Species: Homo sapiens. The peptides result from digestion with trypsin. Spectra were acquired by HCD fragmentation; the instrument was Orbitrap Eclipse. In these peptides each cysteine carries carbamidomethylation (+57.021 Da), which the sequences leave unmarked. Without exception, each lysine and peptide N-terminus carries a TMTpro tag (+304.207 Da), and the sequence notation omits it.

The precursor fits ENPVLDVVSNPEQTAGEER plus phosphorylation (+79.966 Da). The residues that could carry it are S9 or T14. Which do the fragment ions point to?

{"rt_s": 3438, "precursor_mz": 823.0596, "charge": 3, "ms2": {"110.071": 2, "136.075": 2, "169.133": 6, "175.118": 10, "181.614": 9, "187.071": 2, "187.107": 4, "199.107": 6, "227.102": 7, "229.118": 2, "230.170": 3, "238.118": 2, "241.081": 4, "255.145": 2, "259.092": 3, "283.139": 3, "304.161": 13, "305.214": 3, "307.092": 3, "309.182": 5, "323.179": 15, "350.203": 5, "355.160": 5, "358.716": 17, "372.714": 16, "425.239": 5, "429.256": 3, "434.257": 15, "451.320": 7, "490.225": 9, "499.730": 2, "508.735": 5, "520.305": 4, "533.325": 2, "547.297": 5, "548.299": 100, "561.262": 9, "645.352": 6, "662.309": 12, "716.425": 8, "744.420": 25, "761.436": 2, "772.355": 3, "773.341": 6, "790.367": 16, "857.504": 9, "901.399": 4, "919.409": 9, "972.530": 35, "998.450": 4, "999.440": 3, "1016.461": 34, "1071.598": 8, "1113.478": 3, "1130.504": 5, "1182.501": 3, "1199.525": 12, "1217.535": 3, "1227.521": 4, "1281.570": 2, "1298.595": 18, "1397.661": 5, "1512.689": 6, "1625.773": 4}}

With the modification at S9, the peptide reads ENPVLDVVS[+79.9663]NPEQTAGEER. The fragment evidence, y6 at 662.309, y7 at 790.367 and y9 at 1016.461, agrees with S9 but not with T14.

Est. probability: 0.99
Annotation: 175.118 (y1); 187.071 (internal-GE); 199.107 (internal-PE-CO); 227.102 (internal-PE); 229.118 (internal-LD); 241.081 (internal-EE-H2O); 259.092 (internal-EE); 304.161 (y2); 305.214 (tag ion); 355.160 (internal-PEQ); 425.239 (internal-PVLD); 434.257 (b1); 490.225 (y4); 499.730 (y9-H2O²⁺); 508.735 (y9²⁺); 520.305 (a2); 548.299 (b2); 561.262 (y5); 645.352 (b3); 662.309 (y6); 716.425 (a4); 744.420 (b4); 772.355 (y7-H2O); 773.341 (y7-NH3); 790.367 (y7); 857.504 (b5); 901.399 (y8-H2O); 919.409 (y8); 972.530 (b6); 998.450 (y9-H2O); 999.440 (y9-NH3); 1016.461 (y9); 1071.598 (b7); 1113.478 (y10-NH3); 1130.504 (y10); 1199.525 (y11-H3PO4); 1298.595 (y12-H3PO4); 1397.661 (y13-H3PO4); 1512.689 (y14-H3PO4); 1625.773 (y15-H3PO4)